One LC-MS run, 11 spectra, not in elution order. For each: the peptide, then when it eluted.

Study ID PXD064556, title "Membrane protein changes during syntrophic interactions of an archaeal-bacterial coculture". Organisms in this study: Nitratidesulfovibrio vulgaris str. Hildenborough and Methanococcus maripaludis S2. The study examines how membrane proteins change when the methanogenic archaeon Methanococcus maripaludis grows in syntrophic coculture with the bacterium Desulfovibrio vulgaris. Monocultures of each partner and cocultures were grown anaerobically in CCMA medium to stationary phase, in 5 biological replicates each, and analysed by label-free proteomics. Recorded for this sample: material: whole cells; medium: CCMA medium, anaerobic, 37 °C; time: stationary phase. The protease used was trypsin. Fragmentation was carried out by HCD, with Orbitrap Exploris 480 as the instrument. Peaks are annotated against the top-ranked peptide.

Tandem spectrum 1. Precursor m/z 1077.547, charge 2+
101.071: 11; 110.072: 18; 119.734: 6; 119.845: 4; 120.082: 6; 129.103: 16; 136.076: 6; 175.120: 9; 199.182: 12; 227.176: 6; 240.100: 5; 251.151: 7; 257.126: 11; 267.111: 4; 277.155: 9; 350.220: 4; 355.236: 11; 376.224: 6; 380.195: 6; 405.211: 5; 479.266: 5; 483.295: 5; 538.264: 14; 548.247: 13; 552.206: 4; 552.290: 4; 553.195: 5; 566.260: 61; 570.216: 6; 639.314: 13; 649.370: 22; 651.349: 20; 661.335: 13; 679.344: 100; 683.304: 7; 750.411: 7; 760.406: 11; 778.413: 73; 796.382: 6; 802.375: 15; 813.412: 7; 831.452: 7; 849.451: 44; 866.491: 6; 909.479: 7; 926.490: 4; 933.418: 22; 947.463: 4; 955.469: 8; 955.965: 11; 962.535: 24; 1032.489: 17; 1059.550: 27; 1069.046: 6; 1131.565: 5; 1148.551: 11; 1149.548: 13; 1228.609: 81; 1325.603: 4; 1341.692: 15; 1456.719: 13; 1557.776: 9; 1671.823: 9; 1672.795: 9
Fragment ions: imm. Q at 101.071 | imm. F at 120.082 | imm. Y at 136.076 | y1 at 175.120 | a2 at 199.182 | b2 at 227.176 | b3 at 355.236 | y3 at 405.211 | b4 at 483.295 | y5 at 639.314 | b7-NH3 at 796.382 | y6 at 802.375 | b7 at 813.412 | b8-NH3 at 909.479 | b8 at 926.490 | y7 at 933.418 | y16-H2O 2+ at 955.469 | y16-H2O 2+ isotope at 955.965 | y8 at 1032.489 | p-NH3 2+ at 1069.046 | y9 at 1131.565 | y10 at 1228.609 | y11 at 1341.692 | y12 at 1456.719 | y13 at 1557.776 | y14 at 1671.823
Interpretation: LIQQNTDLPVVMYSFTER (highly likely, 90%)
tR = 40.6 min

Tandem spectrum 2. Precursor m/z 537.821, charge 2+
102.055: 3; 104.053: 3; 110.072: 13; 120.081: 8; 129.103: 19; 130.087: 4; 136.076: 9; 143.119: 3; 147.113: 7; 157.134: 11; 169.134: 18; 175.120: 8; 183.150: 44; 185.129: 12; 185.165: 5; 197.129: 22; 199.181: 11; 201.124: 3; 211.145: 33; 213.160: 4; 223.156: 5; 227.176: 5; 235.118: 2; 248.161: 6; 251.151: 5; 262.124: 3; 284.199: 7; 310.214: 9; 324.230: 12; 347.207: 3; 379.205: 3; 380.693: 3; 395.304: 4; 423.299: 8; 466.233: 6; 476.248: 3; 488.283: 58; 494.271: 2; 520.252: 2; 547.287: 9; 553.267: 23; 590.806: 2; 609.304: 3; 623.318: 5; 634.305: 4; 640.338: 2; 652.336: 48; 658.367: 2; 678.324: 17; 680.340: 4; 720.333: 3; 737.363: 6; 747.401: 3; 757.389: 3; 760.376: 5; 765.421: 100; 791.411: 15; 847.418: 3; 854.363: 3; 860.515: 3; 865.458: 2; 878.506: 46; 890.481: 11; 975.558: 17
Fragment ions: imm. M at 104.053 | y1-H2O at 129.103 | y1-NH3 at 130.087 | y1 at 147.113 | a2 at 169.134 | int(PI-CO) at 183.150 | int(IV-CO) at 185.165 | b2 at 197.129 | int(II-CO) at 199.181 | int(PI) at 211.145 | int(IV) at 213.160 | int(II) at 227.176 | y2 at 248.161 | b3 at 310.214 | int(PII) at 324.230 | y3 at 379.205 | a4 at 395.304 | b4 at 423.299 | y4 at 466.233 | y9 2+ at 488.283 | y5 at 553.267 | y6 at 652.336 | y7 at 765.421 | y8 at 878.506 | y9 at 975.558
Interpretation: VPIIVSSMTK (almost certain, 99%)
Apparently also in the isolation window: AIVLMAEATR, 2+, precursor 537.81. Ions: y1 at 175.120 | b2 at 185.129 | b3 at 284.199 | y3 at 347.207 | y4 at 476.248 | y5 at 547.287 | y6 at 678.324 | y7 at 791.411 | y8 at 890.481
tR = 25.7 min

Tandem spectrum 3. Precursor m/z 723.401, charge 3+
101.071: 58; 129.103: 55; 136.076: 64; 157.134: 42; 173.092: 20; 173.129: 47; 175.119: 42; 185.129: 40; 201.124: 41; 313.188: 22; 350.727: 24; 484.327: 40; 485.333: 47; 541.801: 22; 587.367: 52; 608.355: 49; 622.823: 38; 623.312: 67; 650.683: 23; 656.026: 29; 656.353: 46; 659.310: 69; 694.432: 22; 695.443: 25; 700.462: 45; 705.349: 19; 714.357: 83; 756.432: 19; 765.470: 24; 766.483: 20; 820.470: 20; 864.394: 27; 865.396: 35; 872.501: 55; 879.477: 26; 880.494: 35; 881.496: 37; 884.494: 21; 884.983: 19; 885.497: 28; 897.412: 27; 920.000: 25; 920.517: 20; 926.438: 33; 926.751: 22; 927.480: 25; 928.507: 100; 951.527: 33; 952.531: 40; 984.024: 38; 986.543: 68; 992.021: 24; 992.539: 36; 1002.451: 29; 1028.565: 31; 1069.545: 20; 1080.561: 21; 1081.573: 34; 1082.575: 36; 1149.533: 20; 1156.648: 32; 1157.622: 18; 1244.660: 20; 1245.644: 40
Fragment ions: imm. Q at 101.071 | y1-H2O at 129.103 | a2 at 157.134 | b2 at 185.129 | b3 at 313.188 | y6 2+ at 350.727 | y10-NH3 2+ at 541.801 | y5 at 587.367 | y14 2+ at 756.432 | y15 2+ at 820.470 | y8 at 872.501 | b8 at 884.494 | y16 2+ at 884.983 | y17-NH3 2+ at 920.000 | y17 2+ at 928.507 | y18-NH3 2+ at 984.024 | y9 at 986.543 | y18 2+ at 992.539 | y11 at 1156.648
Interpretation: LAQSEQKVQGLNGDIGNLRK (almost certain, 99%)
tR = 18.7 min

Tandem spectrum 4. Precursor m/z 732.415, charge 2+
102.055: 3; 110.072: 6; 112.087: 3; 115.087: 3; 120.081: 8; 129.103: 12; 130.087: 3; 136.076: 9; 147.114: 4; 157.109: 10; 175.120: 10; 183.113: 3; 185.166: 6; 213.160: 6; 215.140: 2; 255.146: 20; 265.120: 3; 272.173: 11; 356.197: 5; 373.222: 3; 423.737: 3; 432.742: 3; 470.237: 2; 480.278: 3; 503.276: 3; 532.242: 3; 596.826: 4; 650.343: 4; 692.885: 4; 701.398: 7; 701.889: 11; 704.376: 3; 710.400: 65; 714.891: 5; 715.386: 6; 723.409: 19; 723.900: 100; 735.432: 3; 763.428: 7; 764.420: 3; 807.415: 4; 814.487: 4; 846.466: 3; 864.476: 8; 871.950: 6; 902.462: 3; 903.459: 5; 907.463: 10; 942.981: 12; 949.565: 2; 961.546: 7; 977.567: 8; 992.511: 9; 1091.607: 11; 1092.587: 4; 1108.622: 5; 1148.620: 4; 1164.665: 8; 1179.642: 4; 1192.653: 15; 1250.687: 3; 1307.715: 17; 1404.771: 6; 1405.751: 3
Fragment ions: imm. R-NH3 at 112.087 | imm. F at 120.081 | y1-H2O at 157.109 | y1 at 175.120 | int(IT) at 215.140 | y2-NH3 at 255.146 | y2 at 272.173 | y3 at 373.222 | b8-H2O 2+ at 423.737 | b8 2+ at 432.742 | y4-NH3 at 470.237 | b9-H2O 2+ at 480.278 | b5 at 503.276 | b11 2+ at 596.826 | b6 at 650.343 | y6 at 701.398 | p-H2O 2+ at 723.409 | p-NH3 2+ at 723.900 | a7 at 735.432 | b7 at 763.428 | y7 at 814.487 | b8-H2O at 846.466 | b8 at 864.476 | a9 at 949.565 | y8 at 961.546 | b9 at 977.567 | b10 at 1091.607 | y9 at 1108.622 | a11 at 1164.665 | y10 at 1179.642 | b11 at 1192.653 | y11 at 1250.687 | y12 at 1307.715
Interpretation: RGAAFFITLNTPR (almost certain, 99%)
tR = 30.2 min

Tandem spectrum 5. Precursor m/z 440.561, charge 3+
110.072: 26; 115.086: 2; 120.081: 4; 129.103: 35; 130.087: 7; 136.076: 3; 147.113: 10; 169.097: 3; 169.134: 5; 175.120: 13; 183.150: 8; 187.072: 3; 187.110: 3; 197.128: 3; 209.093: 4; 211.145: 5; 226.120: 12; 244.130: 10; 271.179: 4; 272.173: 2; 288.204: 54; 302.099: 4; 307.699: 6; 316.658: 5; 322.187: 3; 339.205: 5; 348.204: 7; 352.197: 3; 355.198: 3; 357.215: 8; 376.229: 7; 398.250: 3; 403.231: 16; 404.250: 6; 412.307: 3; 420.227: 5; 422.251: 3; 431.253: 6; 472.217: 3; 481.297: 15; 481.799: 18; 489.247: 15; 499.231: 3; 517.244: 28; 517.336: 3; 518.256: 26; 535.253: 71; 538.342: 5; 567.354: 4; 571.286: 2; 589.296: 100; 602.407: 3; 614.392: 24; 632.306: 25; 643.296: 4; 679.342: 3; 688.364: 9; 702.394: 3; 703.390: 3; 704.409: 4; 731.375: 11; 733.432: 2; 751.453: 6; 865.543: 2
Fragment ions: imm. F at 120.081 | int(PV-CO) at 169.134 | y1 at 175.120 | int(AD) at 187.072 | int(PV) at 197.128 | y2-NH3 at 271.179 | y2 at 288.204 | int(ADD) at 302.099 | b6 2+ at 316.658 | y3 at 403.231 | b4 at 420.227 | b5-H2O at 517.244 | y4 at 518.256 | b5 at 535.253 | y5-H2O at 571.286 | y5 at 589.296 | b6 at 632.306 | y6 at 688.364 | b7 at 731.375
Interpretation: KSFGDPVADDLR (almost certain, 99%)
Apparently also in the isolation window: DKIPLHPLSGIK, 3+, precursor 439.94. Ions: y1 at 147.113 | b2 at 244.130 | b3 at 357.215 | y4 at 404.250 | y5 at 517.336 | b5 at 567.354 | y6 at 614.392 | b6 at 704.409 | y7 at 751.453
tR = 20.4 min

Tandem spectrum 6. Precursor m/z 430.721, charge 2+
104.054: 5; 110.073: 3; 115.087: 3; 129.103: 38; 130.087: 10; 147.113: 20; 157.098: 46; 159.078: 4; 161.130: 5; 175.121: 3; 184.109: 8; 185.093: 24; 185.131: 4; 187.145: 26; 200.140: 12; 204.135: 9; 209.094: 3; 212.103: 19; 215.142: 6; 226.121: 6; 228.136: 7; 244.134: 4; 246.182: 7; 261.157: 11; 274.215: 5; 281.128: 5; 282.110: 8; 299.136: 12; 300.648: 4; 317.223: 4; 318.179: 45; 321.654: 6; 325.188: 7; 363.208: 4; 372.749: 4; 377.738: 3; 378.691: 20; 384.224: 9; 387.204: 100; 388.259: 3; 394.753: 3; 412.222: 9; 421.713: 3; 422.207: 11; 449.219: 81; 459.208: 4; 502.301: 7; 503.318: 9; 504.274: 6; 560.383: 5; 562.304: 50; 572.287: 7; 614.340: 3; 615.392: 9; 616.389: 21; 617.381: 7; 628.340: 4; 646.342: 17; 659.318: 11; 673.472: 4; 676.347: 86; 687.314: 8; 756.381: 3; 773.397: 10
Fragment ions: imm. M at 104.054 | y1-H2O at 129.103 | y1-NH3 at 130.087 | y1 at 147.113 | a2 at 157.098 | int(PN-CO) at 184.109 | b2 at 185.093 | int(NI-CO) at 200.140 | y2 at 204.135 | int(PN) at 212.103 | int(NI) at 228.136 | y3 at 261.157 | b3-H2O at 281.128 | b3-NH3 at 282.110 | b3 at 299.136 | y4 at 318.179 | int(PNI) at 325.188 | y8-NH3 2+ at 378.691 | a4 at 384.224 | y8 2+ at 387.204 | b4 at 412.222 | p-H2O 2+ at 421.713 | p-NH3 2+ at 422.207 | y5 at 449.219 | y6 at 562.304 | y7-NH3 at 659.318 | y7 at 676.347 | y8-NH3 at 756.381 | y8 at 773.397
Interpretation: SPNIMGGGK (almost certain, 99%)
tR = 12.3 min

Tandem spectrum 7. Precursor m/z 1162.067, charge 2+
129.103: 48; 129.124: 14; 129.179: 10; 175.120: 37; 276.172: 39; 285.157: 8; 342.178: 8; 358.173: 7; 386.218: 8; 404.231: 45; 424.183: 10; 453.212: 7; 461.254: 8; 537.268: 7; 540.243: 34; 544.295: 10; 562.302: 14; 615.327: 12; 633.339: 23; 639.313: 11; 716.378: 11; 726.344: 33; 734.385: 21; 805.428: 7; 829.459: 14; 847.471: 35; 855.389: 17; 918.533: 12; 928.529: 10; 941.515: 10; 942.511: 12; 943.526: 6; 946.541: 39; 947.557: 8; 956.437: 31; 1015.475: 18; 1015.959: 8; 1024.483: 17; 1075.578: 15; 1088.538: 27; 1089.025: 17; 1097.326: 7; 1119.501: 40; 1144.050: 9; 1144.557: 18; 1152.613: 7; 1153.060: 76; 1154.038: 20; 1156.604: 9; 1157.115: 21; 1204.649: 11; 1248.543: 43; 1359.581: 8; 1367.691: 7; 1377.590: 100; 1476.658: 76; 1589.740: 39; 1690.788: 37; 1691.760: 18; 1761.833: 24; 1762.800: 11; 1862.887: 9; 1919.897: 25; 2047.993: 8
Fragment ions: y1 at 175.120 | b2 at 276.172 | int(QGTA) at 358.173 | b3-H2O at 386.218 | b3 at 404.231 | y3 at 453.212 | b4 at 461.254 | y4 at 540.243 | b5-H2O at 544.295 | b5 at 562.302 | b6-H2O at 615.327 | b6 at 633.339 | y5 at 639.313 | b7-H2O at 716.378 | y6 at 726.344 | b7 at 734.385 | b8-H2O at 829.459 | b8 at 847.471 | y7 at 855.389 | b9-H2O at 928.529 | b9 at 946.541 | y8 at 956.437 | y18-H2O 2+ at 1015.475 | y18-NH3 2+ at 1015.959 | y18 2+ at 1024.483 | b10 at 1075.578 | y19 2+ at 1088.538 | y9 at 1119.501 | p-H2O 2+ at 1153.060 | y10 at 1248.543 | y11-H2O at 1359.581 | b12 at 1367.691 | y11 at 1377.590 | y12 at 1476.658 | y13 at 1589.740 | y14 at 1690.788 | y15 at 1761.833 | y16 at 1862.887 | y17 at 1919.897
Interpretation: FKQGTATLVEEYTESVSYDR (almost certain, 99%)
tR = 31.6 min

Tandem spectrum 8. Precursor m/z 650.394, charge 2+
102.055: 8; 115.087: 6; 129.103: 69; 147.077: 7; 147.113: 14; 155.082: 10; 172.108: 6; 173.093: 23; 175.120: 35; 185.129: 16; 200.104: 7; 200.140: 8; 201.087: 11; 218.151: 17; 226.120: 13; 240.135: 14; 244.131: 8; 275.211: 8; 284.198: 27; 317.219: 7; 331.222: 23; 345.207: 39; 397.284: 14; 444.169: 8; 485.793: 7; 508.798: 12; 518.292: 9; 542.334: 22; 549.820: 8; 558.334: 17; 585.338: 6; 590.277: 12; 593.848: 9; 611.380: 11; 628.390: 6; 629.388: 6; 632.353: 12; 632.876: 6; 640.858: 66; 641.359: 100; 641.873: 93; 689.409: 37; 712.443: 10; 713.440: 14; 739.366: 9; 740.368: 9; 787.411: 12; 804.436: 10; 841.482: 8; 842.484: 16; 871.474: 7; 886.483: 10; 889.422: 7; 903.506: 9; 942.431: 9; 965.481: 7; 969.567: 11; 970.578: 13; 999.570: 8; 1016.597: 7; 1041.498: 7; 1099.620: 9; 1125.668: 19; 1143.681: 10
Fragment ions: imm. E at 102.055 | y1 at 175.120 | b2 at 185.129 | int(DK) at 244.131 | b3 at 284.198 | y2 at 331.222 | y5 2+ at 345.207 | b4 at 397.284 | y8 2+ at 508.798 | y9-NH3 2+ at 549.820 | y9 2+ at 558.334 | y10-NH3 2+ at 585.338 | y10 2+ at 593.848 | b6 at 611.380 | y5 at 689.409 | y6-NH3 at 787.411 | y6 at 804.436 | y7-NH3 at 886.483 | y7 at 903.506 | b9 at 969.567 | b9 isotope at 970.578 | y8-NH3 at 999.570 | y8 at 1016.597 | b10 at 1125.668
Interpretation: LAVLVDKTERR (almost certain, 99%)
Apparently also in the isolation window: QAEKEGLPQVAK, 2+, precursor 649.36. Ions: y1 at 147.113 | b2 at 200.104 | y2 at 218.151 | y3 at 317.219 | y5 at 542.334 | y7 at 712.443 | y8 at 841.482
tR = 12.0 min

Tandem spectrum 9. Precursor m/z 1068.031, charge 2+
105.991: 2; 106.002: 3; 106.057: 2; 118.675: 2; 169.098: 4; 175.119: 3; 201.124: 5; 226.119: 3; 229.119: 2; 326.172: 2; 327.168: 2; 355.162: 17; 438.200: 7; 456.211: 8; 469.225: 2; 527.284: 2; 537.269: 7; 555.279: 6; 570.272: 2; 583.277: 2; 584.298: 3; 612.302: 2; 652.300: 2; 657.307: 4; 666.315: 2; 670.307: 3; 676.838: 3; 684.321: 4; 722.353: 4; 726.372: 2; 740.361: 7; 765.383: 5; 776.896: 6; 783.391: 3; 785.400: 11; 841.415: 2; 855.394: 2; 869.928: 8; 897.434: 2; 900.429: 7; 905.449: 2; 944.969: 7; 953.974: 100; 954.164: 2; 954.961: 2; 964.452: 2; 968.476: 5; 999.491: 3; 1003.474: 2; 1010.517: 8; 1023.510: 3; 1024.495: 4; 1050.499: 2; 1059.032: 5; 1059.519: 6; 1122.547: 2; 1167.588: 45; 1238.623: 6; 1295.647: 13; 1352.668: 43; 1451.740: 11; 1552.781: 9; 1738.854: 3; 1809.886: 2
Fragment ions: int(PA) at 169.098 | y1 at 175.119 | a2 at 201.124 | int(PAG) at 226.119 | b2 at 229.119 | b3 at 326.172 | int(PAGE) at 355.162 | int(PAGET) at 456.211 | y3 at 469.225 | a6 at 555.279 | y4 at 570.272 | b6 at 583.277 | y10 2+ at 584.298 | y5 at 657.307 | b7-H2O at 666.315 | y13 2+ at 676.838 | b7 at 684.321 | y14 2+ at 726.372 | b8-H2O at 765.383 | y15 2+ at 776.896 | b8 at 783.391 | y6 at 785.400 | y16 2+ at 841.415 | y17 2+ at 869.928 | b10 at 897.434 | y7 at 900.429 | y18 2+ at 905.449 | y19-H2O 2+ at 944.969 | y19 2+ at 953.974 | b11 at 968.476 | y8 at 999.491 | y20 2+ at 1010.517 | p-H2O 2+ at 1059.032 | p-NH3 2+ at 1059.519 | y10 at 1167.588 | y11 at 1238.623 | y12 at 1295.647 | y13 at 1352.668 | y14 at 1451.740 | y15 at 1552.781 | y17 at 1738.854 | y18 at 1809.886
Interpretation: DIPAGETVGGAPAVDKSTYMR (almost certain, 99%)
tR = 22.3 min

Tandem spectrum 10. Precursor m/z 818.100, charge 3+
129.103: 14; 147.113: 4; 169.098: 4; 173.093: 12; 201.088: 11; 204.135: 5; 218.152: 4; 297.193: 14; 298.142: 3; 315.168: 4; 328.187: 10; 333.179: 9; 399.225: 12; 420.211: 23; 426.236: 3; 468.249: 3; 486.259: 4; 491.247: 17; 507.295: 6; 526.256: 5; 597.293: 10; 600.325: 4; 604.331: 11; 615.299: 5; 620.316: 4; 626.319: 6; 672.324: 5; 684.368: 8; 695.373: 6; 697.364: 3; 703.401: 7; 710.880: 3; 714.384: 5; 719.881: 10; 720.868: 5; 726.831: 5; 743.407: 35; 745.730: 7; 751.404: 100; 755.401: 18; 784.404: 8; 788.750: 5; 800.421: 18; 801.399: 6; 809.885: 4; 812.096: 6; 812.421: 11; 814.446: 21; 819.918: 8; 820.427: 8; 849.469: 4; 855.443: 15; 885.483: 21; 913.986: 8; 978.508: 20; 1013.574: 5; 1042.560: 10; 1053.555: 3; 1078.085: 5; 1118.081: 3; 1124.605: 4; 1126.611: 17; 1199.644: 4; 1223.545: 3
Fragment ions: y1-H2O at 129.103 | y1 at 147.113 | int(PA) at 169.098 | a2 at 173.093 | b2 at 201.088 | y2 at 218.152 | int(PAK) at 297.193 | b3 at 298.142 | y7-NH3 2+ at 315.168 | int(EPAK) at 426.236 | y11 2+ at 507.295 | y13 2+ at 600.325 | b6 at 626.319 | y15 2+ at 714.384 | y8 at 743.407 | y23 3+ at 751.404 | b15 2+ at 784.404 | p-H2O 3+ at 812.096 | p-NH3 3+ at 812.421 | y9 at 814.446 | b16 2+ at 819.918 | b16 2+ isotope at 820.427 | y18 2+ at 849.469 | b17 2+ at 855.443 | y10 at 885.483 | y19 2+ at 913.986 | y20 2+ at 978.508 | y11 at 1013.574 | y21 2+ at 1042.560 | y22 2+ at 1078.085 | b23 2+ at 1118.081 | b11 at 1124.605 | y23 2+ at 1126.611 | y13 at 1199.644
Interpretation: AEPAKEEAAKVEADKAAPAANATAK (almost certain, 99%)
tR = 11.2 min

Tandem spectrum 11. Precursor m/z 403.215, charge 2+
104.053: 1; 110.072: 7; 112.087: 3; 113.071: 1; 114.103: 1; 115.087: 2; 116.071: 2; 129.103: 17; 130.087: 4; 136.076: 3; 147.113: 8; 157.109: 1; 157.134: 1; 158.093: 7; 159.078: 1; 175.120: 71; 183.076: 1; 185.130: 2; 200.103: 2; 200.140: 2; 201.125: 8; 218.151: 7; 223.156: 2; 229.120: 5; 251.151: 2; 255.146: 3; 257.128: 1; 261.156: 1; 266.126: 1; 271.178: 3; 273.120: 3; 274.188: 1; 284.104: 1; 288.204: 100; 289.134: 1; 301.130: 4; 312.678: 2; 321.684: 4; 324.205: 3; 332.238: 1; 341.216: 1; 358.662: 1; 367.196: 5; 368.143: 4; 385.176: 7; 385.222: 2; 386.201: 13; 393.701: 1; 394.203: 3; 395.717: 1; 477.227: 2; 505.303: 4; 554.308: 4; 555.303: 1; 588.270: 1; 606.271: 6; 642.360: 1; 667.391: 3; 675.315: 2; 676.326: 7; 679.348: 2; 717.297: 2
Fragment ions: imm. H at 110.072 | y1-H2O at 129.103 | y1-NH3 at 130.087 | imm. Y at 136.076 | y1 at 147.113 | y2-H2O at 200.140 | y2-NH3 at 201.125 | y2 at 218.151 | b2 at 301.130 | y6-H2O 2+ at 312.678 | y6 2+ at 321.684 | p-H2O 2+ at 394.203 | y5 at 505.303 | b5 at 588.270 | y6 at 642.360
Interpretation: YHSLSAK (highly likely, 95%)
tR = 7.0 min